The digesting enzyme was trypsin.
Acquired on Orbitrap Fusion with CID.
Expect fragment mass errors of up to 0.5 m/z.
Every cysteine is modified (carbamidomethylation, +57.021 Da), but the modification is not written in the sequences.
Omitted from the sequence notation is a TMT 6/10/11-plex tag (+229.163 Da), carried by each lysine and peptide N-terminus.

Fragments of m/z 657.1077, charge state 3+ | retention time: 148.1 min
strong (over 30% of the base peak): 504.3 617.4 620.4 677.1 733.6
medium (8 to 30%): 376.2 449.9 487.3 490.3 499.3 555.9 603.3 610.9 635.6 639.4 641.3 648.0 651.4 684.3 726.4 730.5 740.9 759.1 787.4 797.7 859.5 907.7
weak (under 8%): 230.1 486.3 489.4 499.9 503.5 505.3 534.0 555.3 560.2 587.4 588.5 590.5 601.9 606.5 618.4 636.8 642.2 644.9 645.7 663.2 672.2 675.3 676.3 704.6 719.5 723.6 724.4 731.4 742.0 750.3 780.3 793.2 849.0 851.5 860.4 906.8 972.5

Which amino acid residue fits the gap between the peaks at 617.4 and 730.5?
The observed gap, 113.1, agrees with the residue mass of leucine or isoleucine (L/I), 113.1.

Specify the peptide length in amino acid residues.
The peptide is 11 residues long.

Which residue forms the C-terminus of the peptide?
Lysine, symbol K.

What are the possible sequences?
KPITVLEILQK (prob. 99%)

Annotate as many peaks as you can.
376.2: y_1, 504.3: y_2, 617.4: y_3, 730.5: y_4, 859.5: y_5, 972.5: y_6, 587.4: b_1, 449.9: b_4(2+), 499.3: b_5(2+), 555.9: b_6(2+), 620.4: b_7(2+), 677.1: b_8(2+), 733.6: b_9(2+), 486.3: y_2-H2O, 490.3: b_5-H2O(2+), 487.3: y_2-NH3 or y_6(2+), 797.7: b_10(2+) or b_3, 651.4: precursor-H2O(3+), 505.3: y_2 iso1, 618.4: y_3 iso1, 731.4: y_4 iso1, 860.4: y_5 iso1

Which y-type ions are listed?
y1, y2, y3, y4, y5 and y6.

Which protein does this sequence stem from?
Reversion-inducing cysteine-rich protein with Kazal motifs (RECK, O95980), residues 851 to 861.